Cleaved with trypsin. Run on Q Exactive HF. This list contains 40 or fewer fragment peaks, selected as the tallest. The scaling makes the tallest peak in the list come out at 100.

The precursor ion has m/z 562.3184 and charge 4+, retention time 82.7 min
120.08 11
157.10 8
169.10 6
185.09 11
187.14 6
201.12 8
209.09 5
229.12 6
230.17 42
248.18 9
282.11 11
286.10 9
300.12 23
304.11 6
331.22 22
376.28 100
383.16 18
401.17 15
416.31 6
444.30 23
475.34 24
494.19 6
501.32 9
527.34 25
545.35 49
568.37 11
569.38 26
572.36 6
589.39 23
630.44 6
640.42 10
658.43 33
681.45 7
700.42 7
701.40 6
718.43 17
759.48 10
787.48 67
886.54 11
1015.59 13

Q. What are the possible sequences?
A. [+229.1629]-TITLEVEPSDTIENVK[+229.1629]
Chance of being right: 0.99
Close rivals: none in contention

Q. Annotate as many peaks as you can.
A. y1 = 376.28 | b5 = 787.48 | b3 = 545.35 | intact tag = 230.17 | b4 = 658.43 | b3-H2O = 527.34 | y2 = 475.34 | int PSD = 300.12 | b2 = 444.30 | y3 = 589.39 | b1 = 331.22 | y4 = 718.43 | int PSDT = 401.17 | b7 = 1015.59 | b6 = 886.54 | int PSD-H2O = 282.11 | int PS = 185.09 | b4-H2O = 640.42 | a5 = 759.48 | int SDT-H2O = 286.10 | int EV-CO = 201.12 | int PS-CO = 157.10 | y4-H2O = 700.42 | a4 = 630.44 | a2 = 416.31 | y4-NH3 = 701.40 | int SDT = 304.11 | y3-NH3 = 572.36 | int EV = 229.12

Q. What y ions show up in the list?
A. y1, y2, y3 and y4.

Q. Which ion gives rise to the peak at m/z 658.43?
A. m/z 658.43: b4, the first 4 residues (TITL), charge 1+.